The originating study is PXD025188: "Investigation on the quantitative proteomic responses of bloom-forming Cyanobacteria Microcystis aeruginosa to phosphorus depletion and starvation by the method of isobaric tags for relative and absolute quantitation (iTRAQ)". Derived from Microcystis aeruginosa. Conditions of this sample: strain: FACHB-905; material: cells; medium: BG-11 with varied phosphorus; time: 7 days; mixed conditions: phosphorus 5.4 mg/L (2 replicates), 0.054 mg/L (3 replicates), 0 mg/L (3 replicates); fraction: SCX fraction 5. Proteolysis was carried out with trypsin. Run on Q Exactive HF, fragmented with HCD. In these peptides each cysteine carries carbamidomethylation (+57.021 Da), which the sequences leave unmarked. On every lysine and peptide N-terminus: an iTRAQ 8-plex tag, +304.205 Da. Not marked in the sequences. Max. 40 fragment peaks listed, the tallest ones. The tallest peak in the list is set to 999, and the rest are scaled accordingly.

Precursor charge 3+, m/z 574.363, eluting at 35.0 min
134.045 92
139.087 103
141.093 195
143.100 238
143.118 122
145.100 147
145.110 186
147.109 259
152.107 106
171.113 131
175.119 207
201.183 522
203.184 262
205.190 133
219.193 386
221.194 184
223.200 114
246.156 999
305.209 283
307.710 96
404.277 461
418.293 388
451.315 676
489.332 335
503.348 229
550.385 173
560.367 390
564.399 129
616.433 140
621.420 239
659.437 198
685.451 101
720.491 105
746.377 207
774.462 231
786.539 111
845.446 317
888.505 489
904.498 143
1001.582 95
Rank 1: LAAVDNIVAVK
How sure: 0.99
Modified residues: only the fixed ones | Explained intensity: 36% | Bond coverage: 10 of 10 | Organism: Microcystis aeruginosa | Measured neutral mass: 1720.067 Da | Order not shown by the fragments: none
Explained peaks: [(305.209, "tag ion"), (418.293, "b1"), (451.315, "y1"), (489.332, "b2"), (550.385, "y2"), (560.367, "b3"), (621.420, "y3"), (659.437, "b4"), (720.491, "y4"), (774.462, "b5"), (888.505, "b6"), (1001.582, "b7")]